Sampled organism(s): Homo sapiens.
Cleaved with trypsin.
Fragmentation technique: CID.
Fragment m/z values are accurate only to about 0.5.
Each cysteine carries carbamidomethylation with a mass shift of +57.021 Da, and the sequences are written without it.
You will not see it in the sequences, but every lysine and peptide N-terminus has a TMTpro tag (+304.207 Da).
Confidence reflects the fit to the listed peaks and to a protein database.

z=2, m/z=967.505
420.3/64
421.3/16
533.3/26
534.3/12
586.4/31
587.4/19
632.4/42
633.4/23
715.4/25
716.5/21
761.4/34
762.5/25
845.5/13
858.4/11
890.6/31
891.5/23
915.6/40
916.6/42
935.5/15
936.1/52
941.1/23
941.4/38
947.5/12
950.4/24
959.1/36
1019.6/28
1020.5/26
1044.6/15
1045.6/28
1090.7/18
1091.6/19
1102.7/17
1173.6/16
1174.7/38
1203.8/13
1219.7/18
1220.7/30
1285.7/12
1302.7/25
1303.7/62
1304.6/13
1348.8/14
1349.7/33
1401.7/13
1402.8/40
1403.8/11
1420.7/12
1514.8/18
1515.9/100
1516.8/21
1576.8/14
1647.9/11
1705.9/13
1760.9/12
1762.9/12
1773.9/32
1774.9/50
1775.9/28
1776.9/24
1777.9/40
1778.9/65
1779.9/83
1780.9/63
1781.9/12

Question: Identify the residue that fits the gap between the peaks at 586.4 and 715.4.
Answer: Gap of 129.0 observed, consistent with residue mass 129.0 for glutamate (E).

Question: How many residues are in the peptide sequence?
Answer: 15 residues.

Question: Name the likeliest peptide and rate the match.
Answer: DLVEEEAEEAGVALR
Match probability: 99%
Runners-up: none found

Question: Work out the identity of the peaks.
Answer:
y6 586.4
y7 715.4
y9 915.6
y10 1044.6
y11 1173.6
y12 1302.7
y13 1401.7
y14 1514.8
b1 420.3
b2 533.3
b3 632.4
b4 761.4
b5 890.6
b6 1019.6
b7 1090.7
b8 1219.7
b9 1348.8
y12-NH3 1285.7
b1 13C 421.3
b2 13C 534.3
b3 13C 633.4

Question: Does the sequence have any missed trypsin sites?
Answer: No, none.

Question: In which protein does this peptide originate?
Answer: Interleukin-1 receptor-associated kinase 1 (IRAK1, P51617), residues 436 to 450.

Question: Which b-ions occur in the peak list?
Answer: b1, b2, b3, b4, b5, b6, b7, b8 and b9.

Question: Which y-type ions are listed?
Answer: y6, y7, y9, y10, y11, y12, y13 and y14.